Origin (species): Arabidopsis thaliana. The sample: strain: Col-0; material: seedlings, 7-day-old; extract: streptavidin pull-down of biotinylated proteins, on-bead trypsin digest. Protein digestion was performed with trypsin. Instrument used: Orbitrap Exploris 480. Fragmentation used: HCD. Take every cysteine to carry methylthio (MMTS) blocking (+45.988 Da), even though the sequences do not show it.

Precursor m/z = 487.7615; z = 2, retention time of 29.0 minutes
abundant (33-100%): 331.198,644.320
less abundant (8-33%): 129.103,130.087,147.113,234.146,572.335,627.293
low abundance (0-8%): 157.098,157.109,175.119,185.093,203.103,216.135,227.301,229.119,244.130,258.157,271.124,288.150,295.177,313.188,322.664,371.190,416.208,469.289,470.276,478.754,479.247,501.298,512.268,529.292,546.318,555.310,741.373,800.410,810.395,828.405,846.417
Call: RMQLDPSK
Chance of being right: 0.90
Modifications: none
Elemental formula: C40H71N13O13S
Bonds covered: 6 of 7
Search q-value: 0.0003
Measured neutral mass: 973.508 Da
Order not fixed by the main ion series: R1-M2
Assignments: b5 (644.32) | y3 (331.20) | y1 (147.11) | y2 (234.15) | y1-H2O (129.10) | b5-NH3 (627.29) | y1-NH3 (130.09) | b7 (828.41) | y3-H2O (313.19) | internal-PS (185.09) | y2-H2O (216.14) | a7 (800.41) | b4 (529.29) | b3 (416.21) | a4 (501.30) | internal-PS-CO (157.10) | b6 (741.37) | b7-H2O (810.40) | b4-NH3 (512.27) | prec-NH3++ (479.25) | b2 (288.15) | internal-LD (229.12) | b2-NH3 (271.12) | prec-H2O++ (478.75) | b5++ (322.66) | b6++ (371.19)